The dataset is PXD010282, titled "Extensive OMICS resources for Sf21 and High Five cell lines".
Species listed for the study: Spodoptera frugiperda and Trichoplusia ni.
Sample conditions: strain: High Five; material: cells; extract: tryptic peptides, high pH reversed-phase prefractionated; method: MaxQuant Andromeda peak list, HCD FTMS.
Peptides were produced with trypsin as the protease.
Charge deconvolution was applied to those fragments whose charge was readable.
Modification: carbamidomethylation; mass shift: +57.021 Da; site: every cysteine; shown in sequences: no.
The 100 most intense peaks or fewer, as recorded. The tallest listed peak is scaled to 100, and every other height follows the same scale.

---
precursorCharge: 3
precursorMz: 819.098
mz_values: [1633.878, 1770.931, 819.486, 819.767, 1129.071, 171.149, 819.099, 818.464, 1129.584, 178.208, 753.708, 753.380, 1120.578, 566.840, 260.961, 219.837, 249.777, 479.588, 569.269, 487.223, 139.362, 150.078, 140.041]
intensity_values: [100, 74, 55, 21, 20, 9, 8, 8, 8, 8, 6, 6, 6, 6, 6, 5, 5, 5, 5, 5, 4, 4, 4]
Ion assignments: 566.840 (y10^2), 1633.878 (y15), 1770.931 (y16), 1129.071 (y21^2), 1120.578 (y21-17^2), 171.149 (a2), 819.099 (prec^3)
Best match: VVSGNEVHPTSTDRPHVAVLANR, 60%